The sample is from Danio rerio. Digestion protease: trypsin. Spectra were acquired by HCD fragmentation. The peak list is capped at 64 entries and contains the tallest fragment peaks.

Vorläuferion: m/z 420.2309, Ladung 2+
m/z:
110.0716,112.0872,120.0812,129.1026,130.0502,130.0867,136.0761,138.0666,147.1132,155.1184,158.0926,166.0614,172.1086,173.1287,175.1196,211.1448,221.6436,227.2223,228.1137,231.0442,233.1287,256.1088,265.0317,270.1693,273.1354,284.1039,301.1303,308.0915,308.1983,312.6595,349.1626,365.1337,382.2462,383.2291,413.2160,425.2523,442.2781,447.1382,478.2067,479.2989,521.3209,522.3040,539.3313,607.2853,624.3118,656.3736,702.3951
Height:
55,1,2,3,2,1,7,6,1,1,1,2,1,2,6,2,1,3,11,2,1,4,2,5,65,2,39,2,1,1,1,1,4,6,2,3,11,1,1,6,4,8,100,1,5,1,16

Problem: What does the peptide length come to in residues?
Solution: Peptide length = 7 residues.

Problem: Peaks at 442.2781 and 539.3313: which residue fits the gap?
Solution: Gap of 97.0532 observed, consistent with residue mass 97.0528 for proline (P).

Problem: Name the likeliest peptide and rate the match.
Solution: HYPPLGR
Confidence: 95%
Other candidates: none

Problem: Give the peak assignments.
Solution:
mz,ion
110.0716,Imm-H
112.0872,Imm-R-NH3
136.0761,Imm-Y
158.0926,y1-NH3+
175.1196,y1+
211.1448,internal-PL
221.6436,y4++
270.1693,y5++
273.1354,a2+
301.1303,b2+
308.1983,internal-PPL
425.2523,y4-NH3+
442.2781,y4+
522.3040,y5-NH3+
539.3313,y5+
702.3951,y6+

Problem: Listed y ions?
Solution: y1, y4, y5 and y6.

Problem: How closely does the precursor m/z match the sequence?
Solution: Against the calculated m/z of 420.2298, the error is +2.7 ppm.

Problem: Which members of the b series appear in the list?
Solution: b2.

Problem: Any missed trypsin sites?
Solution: Zero missed sites.